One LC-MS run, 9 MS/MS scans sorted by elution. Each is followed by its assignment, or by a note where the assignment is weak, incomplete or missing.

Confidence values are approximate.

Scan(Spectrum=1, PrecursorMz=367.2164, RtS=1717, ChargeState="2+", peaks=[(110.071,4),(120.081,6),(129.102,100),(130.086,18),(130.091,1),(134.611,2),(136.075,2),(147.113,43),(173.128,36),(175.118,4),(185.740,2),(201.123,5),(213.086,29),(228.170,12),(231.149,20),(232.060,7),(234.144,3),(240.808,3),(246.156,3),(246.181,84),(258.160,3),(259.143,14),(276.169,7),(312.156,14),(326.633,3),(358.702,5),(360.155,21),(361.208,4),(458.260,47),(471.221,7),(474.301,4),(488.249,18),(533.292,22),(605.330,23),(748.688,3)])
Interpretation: KFPDVK 0.99
Assignments: imm F 120.081, y1-H2O 129.102, y1-NH3 130.086, y1 147.113, internal-PD 213.086, y2-H2O 228.170, y2 246.181, b2-H2O 258.160, b2-NH3 259.143, b2 276.169, internal-PDV 312.156, p-NH3^2 358.702, internal-FPD 360.155, y3 361.208, y4 458.260, b4-NH3 471.221, b4 488.249, y5 605.330

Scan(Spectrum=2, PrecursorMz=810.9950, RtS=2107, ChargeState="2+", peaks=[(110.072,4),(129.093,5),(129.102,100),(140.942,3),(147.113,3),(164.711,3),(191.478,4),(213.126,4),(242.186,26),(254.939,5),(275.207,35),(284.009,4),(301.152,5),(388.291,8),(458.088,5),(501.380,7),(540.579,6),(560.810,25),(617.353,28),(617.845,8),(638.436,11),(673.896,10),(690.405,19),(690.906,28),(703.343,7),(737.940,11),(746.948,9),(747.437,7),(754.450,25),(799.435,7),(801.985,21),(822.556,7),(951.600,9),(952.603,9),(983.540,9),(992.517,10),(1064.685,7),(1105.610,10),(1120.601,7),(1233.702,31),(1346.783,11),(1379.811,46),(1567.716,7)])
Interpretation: LKGSGNLEAIHIIKK 0.99
Assignments: imm H 110.072, y1-H2O 129.102, y1 147.113, b2 242.186, y2 275.207, y3 388.291, y4 501.380, b11^2 560.810, b12^2 617.353, y5 638.436, b13^2 673.896, y13^2 690.405, y13^2 13C 690.906, b14^2 737.940, y14^2 754.450, b8 799.435, p-H2O^2 801.985, y7 822.556, y8 951.600, y8 13C 952.603, b10 983.540, y9 1064.685, b11 1120.601, b12 1233.702, b13 1346.783, y13 1379.811

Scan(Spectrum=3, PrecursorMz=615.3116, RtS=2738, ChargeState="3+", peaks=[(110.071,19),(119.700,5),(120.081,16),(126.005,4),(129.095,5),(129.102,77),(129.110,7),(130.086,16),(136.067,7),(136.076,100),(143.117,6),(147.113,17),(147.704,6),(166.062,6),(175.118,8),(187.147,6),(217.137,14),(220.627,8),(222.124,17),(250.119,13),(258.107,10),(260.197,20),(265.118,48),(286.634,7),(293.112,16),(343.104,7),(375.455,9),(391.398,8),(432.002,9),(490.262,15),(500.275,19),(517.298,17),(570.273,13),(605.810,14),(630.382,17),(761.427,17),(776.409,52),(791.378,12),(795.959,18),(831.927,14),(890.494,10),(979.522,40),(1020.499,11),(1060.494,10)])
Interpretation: YEKEKFEEMIQQ[+0.9840]IK 0.75 / YEKEKFEEMIQ[+0.9840]QIK 0.15
Assignments (first sequence): imm F 120.081, y1-H2O 129.102, y1-NH3 130.086, imm Y 136.076, y1 147.113, internal-QQ[+0.9840] 258.107, y2 260.197, a2 265.118, b2 293.112, y4-NH3 500.275, y4 517.298, y5 630.382, y6 761.427, y12^2 776.409, y13-H2O^2 831.927

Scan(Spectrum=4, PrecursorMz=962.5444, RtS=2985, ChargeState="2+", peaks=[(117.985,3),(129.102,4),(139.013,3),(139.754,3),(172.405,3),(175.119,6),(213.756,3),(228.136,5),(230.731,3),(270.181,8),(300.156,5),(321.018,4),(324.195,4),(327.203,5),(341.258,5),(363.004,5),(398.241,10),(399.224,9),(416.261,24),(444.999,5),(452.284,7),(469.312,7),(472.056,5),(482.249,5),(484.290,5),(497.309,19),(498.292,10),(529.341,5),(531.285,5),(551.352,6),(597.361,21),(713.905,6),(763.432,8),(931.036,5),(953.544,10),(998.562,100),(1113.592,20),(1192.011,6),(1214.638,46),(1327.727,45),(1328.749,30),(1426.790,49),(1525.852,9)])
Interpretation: LGVQ[+0.9840]VVITDPEKLDQIR 0.98
Assignments: y1 175.119, b3 270.181, b4 399.224, y3 416.261, b5 498.292, y4 531.285, b6 597.361, y12^2 713.905, y13^2 763.432, p-H2O^2 953.544, y8 998.562, y9 1113.592, y10 1214.638, y11 1327.727, y12 1426.790, y13 1525.852

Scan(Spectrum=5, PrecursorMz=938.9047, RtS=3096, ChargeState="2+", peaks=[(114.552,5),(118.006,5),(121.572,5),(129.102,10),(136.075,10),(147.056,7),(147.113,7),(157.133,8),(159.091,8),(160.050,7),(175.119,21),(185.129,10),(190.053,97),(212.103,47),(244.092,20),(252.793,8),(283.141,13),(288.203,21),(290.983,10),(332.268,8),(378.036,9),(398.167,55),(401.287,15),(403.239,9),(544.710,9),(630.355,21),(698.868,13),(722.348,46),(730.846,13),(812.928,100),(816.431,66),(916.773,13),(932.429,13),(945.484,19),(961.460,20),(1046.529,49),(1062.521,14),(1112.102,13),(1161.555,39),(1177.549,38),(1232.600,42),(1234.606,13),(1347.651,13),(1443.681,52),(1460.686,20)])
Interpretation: [+43.0058]-M[+15.9949]QDPNADTEWNDILR 0.90
Assignments: imm W 159.091, y1 175.119, internal-PNA 283.141, y2 288.203, internal-DPNA 398.167, y3 401.287, y5 630.355, y12^2 722.348, y6 816.431, y7 945.484, y8 1046.529, y9 1161.555, y10 1232.600, y12 1443.681

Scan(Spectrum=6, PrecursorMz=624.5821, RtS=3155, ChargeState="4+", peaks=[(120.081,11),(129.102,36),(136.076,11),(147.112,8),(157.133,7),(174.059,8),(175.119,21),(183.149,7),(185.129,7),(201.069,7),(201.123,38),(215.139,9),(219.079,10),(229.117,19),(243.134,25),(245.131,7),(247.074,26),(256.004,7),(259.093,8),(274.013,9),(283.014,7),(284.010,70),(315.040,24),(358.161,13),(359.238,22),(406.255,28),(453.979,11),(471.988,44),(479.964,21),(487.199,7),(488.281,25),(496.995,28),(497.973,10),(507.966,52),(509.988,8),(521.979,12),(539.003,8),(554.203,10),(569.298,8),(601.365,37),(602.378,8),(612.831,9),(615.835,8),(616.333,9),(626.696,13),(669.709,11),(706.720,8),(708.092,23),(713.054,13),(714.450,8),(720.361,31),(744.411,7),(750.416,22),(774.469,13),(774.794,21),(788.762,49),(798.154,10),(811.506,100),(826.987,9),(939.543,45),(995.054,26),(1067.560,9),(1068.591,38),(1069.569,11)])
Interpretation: MDLEEPEKVDKLQEPLLEALR 0.99
Assignments: y1 175.119, a2 219.079, b2 247.074, internal-DLE 358.161, y3 359.238, y7^2 406.255, y4 488.281, y5 601.365, y16^3 626.696, y17^3 669.709, y6 714.450, y19^3 750.416, y20^3 788.762, y7 811.506, y16^2 939.543, y17-H2O^2 995.054, y9 1068.591

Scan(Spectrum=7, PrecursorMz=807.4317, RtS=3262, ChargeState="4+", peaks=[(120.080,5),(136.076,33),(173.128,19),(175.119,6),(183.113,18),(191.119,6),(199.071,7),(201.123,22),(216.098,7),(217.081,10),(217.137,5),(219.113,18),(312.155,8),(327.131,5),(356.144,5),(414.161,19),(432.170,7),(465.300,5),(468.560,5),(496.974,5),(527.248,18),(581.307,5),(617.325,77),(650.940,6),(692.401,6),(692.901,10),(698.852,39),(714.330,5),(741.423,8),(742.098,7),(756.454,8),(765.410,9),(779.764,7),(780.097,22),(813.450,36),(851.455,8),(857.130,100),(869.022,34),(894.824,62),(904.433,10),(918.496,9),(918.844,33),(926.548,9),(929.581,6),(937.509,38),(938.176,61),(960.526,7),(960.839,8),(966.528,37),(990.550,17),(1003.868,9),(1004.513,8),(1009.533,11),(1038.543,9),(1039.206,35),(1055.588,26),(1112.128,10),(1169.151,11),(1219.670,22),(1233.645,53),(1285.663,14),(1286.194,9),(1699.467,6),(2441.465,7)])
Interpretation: LSESGAIMTDLEENPKKPIEDVLLSSVRR 0.99
Assignments: a2 173.128, y1 175.119, b2-H2O 183.113, internal-SE-H2O 199.071, b2 201.123, internal-SGA 216.098, internal-SE 217.081, b3-H2O 312.155, y8^2 465.300, b6-H2O 527.248, y12^2 692.401, y12^2 13C 692.901, y19^3 741.423, y13^2 756.454, y20^3 779.764, y21^3 813.450, y22^3 857.130, y15^2 869.022, y23^3 894.824, y24^3 918.496, y8 929.581, y25^3 937.509, y26^3 966.528, y17^2 990.550, y27^3 1009.533, y28^3 1038.543, y20^2 1169.151, y21^2 1219.670

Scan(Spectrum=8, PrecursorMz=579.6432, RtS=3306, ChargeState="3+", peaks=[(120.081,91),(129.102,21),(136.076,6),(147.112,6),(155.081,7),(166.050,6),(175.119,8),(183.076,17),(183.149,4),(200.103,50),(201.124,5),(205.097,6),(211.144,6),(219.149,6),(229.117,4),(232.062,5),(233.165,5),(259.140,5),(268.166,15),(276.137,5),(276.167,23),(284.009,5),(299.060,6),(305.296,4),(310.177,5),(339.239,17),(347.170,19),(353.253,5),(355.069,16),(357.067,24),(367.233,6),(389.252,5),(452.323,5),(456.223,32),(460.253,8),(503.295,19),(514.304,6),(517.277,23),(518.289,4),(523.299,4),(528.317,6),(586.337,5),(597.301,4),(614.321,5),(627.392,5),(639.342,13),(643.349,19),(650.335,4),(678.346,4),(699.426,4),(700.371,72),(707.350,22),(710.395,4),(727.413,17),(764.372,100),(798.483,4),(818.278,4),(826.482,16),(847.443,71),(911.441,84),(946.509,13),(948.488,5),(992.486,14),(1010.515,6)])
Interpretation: AQFIGPLVFGGM[+15.9949]NLTR 0.99
Assignments: imm F 120.081, internal-GP 155.081, y1 175.119, b2-NH3 183.076, internal-PL-CO 183.149, b2 200.103, internal-FG 205.097, internal-PL 211.144, y2-NH3 259.140, internal-IGP 268.166, internal-QF 276.137, y2 276.167, b3 347.170, internal-GPLV 367.233, y3 389.252, y8^2 456.223, b4 460.253, y4 503.295, internal-PLVFG 514.304, b5 517.277, b6-NH3 597.301, y12^2 639.342, y6-CH4SO 643.349, y5 650.335, y7-CH4SO 700.371, y6 707.350, b7-NH3 710.395, b7 727.413, y7 764.372, a8 798.483, b8 826.482, y8-CH4SO 847.443, y8 911.441, y9-CH4SO 946.509, y9-H2O 992.486, y9 1010.515

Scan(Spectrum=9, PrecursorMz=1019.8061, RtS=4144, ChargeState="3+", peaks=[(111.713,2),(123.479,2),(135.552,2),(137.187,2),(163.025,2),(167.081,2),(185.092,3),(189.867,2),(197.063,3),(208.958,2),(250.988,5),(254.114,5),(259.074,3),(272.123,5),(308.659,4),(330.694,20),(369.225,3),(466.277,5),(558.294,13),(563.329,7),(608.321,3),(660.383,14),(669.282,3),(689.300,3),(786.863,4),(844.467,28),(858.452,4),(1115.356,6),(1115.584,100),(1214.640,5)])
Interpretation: EM[+15.9949]ASLSVETQSTSSEEMVPSSPSPPPPPR 0.80 / EMASLSVETQSTSSEEM[+15.9949]VPSSPSPPPPPR 0.10
Assignments (first sequence): internal-PS-H2O 167.081, internal-PS 185.092, internal-PSS-H2O 254.114, b2-H2O 259.074, internal-PSS 272.123, y6^2 330.694, y3 369.225, y4 466.277, y11^2 558.294, y5 563.329, y6 660.383, y8 844.467, y11 1115.584

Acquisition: Species sampled: Homo sapiens. The proteins underwent trypsin digestion. How were the ions fragmented? By HCD.